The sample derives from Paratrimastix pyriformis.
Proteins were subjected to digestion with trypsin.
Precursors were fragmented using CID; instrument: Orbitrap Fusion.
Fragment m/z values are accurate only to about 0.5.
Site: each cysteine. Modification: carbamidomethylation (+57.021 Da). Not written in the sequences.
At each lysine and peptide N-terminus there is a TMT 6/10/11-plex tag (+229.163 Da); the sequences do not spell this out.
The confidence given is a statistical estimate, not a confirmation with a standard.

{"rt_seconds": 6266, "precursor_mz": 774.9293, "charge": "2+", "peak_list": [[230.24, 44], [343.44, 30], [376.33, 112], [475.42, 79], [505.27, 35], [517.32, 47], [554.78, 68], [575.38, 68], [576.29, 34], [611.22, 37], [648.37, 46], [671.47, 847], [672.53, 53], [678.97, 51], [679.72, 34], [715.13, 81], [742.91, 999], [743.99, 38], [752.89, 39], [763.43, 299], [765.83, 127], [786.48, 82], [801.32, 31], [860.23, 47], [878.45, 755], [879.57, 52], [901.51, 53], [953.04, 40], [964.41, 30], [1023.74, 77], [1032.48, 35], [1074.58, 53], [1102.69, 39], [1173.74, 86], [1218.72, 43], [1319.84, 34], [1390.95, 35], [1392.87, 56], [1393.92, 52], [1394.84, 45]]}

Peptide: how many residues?
It has 9 residues.

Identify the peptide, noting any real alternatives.
  TWMDDPVVK, probability 0.99

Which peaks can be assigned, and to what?
y1 +K = 376.33, y2 +V = 475.42, y4 +PV = 671.47, y5 +D = 786.48, y6 +D = 901.51, y7 +M = 1032.48, y8 +W = 1218.72, b2 +TW = 517.32, b3 +M = 648.37, b4 +D = 763.43, b5 +D = 878.45, b7 +PV = 1074.58, b8 +V = 1173.74, parent-18^2+ = 765.83, y4 isotope = 672.53, b5 isotope = 879.57

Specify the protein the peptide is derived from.
Eukaryotic translation initiation factor 4G (PAPYR_1561, A0ABQ8URW8), residues 1295 to 1303.

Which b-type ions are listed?
b2, b3, b4, b5, b7 and b8.

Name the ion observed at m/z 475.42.
Peak m/z 475.42 -> y2: the last 2 residues (VK), charge 1+.

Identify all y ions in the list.
y1, y2, y4, y5, y6, y7 and y8.